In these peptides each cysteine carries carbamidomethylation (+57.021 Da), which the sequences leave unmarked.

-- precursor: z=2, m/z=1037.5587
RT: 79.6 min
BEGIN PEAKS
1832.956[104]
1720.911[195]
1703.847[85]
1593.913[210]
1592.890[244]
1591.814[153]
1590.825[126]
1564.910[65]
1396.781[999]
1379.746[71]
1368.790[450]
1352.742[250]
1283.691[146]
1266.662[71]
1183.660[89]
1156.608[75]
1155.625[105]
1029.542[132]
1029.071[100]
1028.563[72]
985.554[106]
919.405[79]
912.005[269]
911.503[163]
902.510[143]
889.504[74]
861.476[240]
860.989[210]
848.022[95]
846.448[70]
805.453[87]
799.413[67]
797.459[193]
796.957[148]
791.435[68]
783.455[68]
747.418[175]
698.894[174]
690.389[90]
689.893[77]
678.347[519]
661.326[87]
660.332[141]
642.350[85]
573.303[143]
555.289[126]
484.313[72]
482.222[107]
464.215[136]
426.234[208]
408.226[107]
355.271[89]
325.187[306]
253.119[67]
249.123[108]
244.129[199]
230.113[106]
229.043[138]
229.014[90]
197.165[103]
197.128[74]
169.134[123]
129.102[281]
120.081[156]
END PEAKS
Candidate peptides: {"KLLEGEENRITIPVQTFS": 0.99}
Monoisotopic mass: 2073.1106 Da
Backbone bonds with an ion: 10 of 17
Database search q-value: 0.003
Taxon: Homo sapiens
Neutral mass: 2073.103 Da
Termini: one end was not made by the enzyme
Residues the ladder does not order: K1-L2, G5-E7, N8-T11, F17-S18
Fragment matches:
BEGIN PEAKS
1832.956[104] (y16)
1720.911[195] (?)
1703.847[85] (?)
1593.913[210] (?)
1592.890[244] (b14)
1591.814[153] (?)
1590.825[126] (y14)
1564.910[65] (a14)
1396.781[999] (b12)
1379.746[71] (b12-NH3)
1368.790[450] (a12)
1352.742[250] (?)
1283.691[146] (b11)
1266.662[71] (b11-NH3)
1183.660[89] (?)
1156.608[75] (?)
1155.625[105] (?)
1029.542[132] (?)
1029.071[100] (p-H2O^2+i)
1028.563[72] (p-H2O^2)
985.554[106] (?)
919.405[79] (?)
912.005[269] (b16^2+i)
911.503[163] (b16^2)
902.510[143] (b16-H2O^2)
889.504[74] (?)
861.476[240] (?)
860.989[210] (b15^2)
848.022[95] (?)
846.448[70] (?)
805.453[87] (?)
799.413[67] (b7)
797.459[193] (b14^2+i)
796.957[148] (b14^2)
791.435[68] (y7)
783.455[68] (?)
747.418[175] (b13^2)
698.894[174] (b12^2)
690.389[90] (b12-NH3^2)
689.893[77] (b12-H2O^2)
678.347[519] (y6)
661.326[87] (y6-NH3)
660.332[141] (y6-H2O)
642.350[85] (b11^2)
573.303[143] (PVQTF internal)
555.289[126] (?)
484.313[72] (b4)
482.222[107] (y4)
464.215[136] (y4-H2O)
426.234[208] (PVQT internal)
408.226[107] (?)
355.271[89] (b3)
325.187[306] (PVQ internal)
253.119[67] (y2)
249.123[108] (TF internal)
244.129[199] (?)
230.113[106] (QT internal)
229.043[138] (?)
229.014[90] (?)
197.165[103] (?)
197.128[74] (PV internal)
169.134[123] (PV-CO internal)
129.102[281] (?)
120.081[156] (Imm-F)
END PEAKS

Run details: The analysed material came from Homo sapiens. Protease used: Lys-N. The peptide ions were fragmented by HCD; the mass spectrometer was Orbitrap Eclipse.